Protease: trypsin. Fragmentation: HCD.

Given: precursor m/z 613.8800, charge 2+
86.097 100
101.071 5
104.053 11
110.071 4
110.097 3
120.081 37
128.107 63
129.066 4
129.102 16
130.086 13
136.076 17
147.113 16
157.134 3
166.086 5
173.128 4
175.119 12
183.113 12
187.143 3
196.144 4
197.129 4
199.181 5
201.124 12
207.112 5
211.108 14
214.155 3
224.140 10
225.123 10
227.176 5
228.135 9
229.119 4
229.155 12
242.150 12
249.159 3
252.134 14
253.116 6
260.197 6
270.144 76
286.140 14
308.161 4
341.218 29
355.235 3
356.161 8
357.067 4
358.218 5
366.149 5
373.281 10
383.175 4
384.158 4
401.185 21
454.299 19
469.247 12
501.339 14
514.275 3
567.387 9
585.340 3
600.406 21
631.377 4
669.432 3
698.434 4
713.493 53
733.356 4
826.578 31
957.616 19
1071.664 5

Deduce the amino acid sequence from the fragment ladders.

The precursor ion (m/z 613.8800, charge 2+) has a neutral mass of 1225.745 Da.

The y series is read from the C-terminus and starts from water plus a proton (19.018):
y1 147.113: +128.095 = K
y2 260.197: +113.084 = L/I
y3 373.281: +113.084 = L/I
y4 501.339: +128.058 = Q
y5 600.406: +99.067 = V
y6 713.493: +113.087 = L/I
y7 826.578: +113.085 = L/I
y8 957.616: +131.038 = M
y9 1071.664: +114.048 = N
Step from the final y ion to the whole peptide (MH+): 155.09 = L/I with the terminal +42.01

b-ion series, N-terminus onward, starting at 1.007 (a proton):
b? 270.144: +269.137 = a stretch that the mass alone does not identify
b? 401.185: +131.041 = M
b? 514.275: +113.090 = L/I

The matched peptide reads [Acetyl]-LNMILVQILK and has a calculated mass of 1225.747 Da. The steps do not tell L from I, so the letters chosen there are not shown by the ladders.

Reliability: 0.99
Peak labels: [(147.113, "y1"), (260.197, "y2"), (373.281, "y3"), (501.339, "y4"), (600.406, "y5"), (713.493, "y6"), (826.578, "y7"), (957.616, "y8"), (1071.664, "y9"), (270.144, "b2"), (401.185, "b3"), (514.275, "b4"), (129.102, "y1-18"), (130.086, "y1-17"), (252.134, "b2-18"), (253.116, "b2-17"), (383.175, "b3-18"), (384.158, "b3-17"), (128.107, "a1"), (242.150, "a2"), (199.181, "int(IL-28)"), (227.176, "int(IL)"), (228.135, "int(VQ)"), (341.218, "int(LVQ)"), (355.235, "int(QIL)"), (358.218, "int(MIL)"), (454.299, "int(ILVQ)"), (86.097, "imm(L/I)"), (101.071, "imm(Q)"), (104.053, "imm(M)")]